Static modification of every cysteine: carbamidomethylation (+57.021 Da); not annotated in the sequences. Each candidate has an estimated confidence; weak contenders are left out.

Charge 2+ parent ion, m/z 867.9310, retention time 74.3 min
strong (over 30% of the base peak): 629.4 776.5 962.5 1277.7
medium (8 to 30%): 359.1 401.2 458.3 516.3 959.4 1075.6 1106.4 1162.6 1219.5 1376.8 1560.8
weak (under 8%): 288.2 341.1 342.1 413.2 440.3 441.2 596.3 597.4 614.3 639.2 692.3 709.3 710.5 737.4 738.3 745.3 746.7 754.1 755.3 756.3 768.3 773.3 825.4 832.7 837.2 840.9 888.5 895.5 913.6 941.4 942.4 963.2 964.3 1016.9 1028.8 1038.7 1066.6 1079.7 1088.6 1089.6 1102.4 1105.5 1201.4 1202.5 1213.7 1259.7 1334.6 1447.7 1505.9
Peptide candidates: {"NDEVS[+27.9949]SLDAFLDLIR": "90%"}
Modified residues: formylation on S5
Molecular formula: C75H119N19O28
Error: +0.1 ppm
Matched intensity: 81%
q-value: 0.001
Neutral mass: 1733.847 Da
Order not fixed by the main ion series: N1-D2
Identified fragments: 288.2 [y2], 341.1 [b3-H2O], 359.1 [b3], 401.2 [y3], 440.3 [b4-H2O], 441.2 [b4-NH3], 458.3 [b4], 516.3 [y4], 629.4 [y5], 745.3 [a7], 755.3 [b7-H2O], 773.3 [b7], 776.5 [y6], 888.5 [b8], 941.4 [b9-H2O], 959.4 [b9], 962.5 [y8], 1075.6 [y9], 1088.6 [b10-H2O], 1106.4 [b10], 1162.6 [y10], 1219.5 [b11], 1259.7 [y11-H2O], 1277.7 [y11], 1334.6 [b12], 1376.8 [y12], 1447.7 [b13], 1505.9 [y13], 1560.8 [b14]

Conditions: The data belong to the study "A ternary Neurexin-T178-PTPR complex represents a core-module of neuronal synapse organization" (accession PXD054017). Species listed for the study: Mus musculus and Rattus norvegicus. Proteins were proteolysed with trypsin. Fragment tolerance: 0.5 m/z.